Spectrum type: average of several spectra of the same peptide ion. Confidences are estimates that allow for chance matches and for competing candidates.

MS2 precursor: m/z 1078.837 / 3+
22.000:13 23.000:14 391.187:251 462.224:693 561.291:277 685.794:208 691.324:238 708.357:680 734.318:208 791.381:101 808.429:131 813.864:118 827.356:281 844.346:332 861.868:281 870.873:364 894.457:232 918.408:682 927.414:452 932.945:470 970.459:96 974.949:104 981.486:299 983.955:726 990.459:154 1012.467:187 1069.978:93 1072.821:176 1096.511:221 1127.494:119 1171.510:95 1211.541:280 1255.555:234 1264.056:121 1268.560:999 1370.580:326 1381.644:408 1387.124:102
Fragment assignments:
1268.560 y12
983.955 b19(2+)
462.224 y4
918.408 b18-H2O(2+)
708.357 y6
932.945 y17(2+)
927.414 b18(2+)
1381.644 y13
870.873 b17(2+)
844.346 b9
1370.580 b14
981.486 y9
827.356 b16(2+)
861.868 b17-H2O(2+)
1211.541 y11
561.291 y5
391.187 y3
691.324 y13(2+)
1255.555 b13
894.457 y8
1096.511 y10
685.794 b14(2+)
734.318 b15(2+)
1012.467 b20(2+)
1072.821 parent-H2O(3+)
990.459 y18(2+)
1264.056 b25(2+)
1127.494 b22(2+)
974.949 b19-H2O(2+)
1387.124 b27(2+)
791.381 y15(2+)
1069.978 b21(2+)
Match: GFEAGGSHTPSNIDPWSIIGDDSSVFVATDR
Conf.: 99%
Alternative assignments: nothing close
Mods: none; Formula: C141H208N38O50; Explained intensity: 96%; Bond coverage: 16 of 30; Stretches of unproven order: G1-T9, P10-I13, S24-V25, T29-R31

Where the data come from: The sample was taken from Zea mays. The fragments were produced by CID.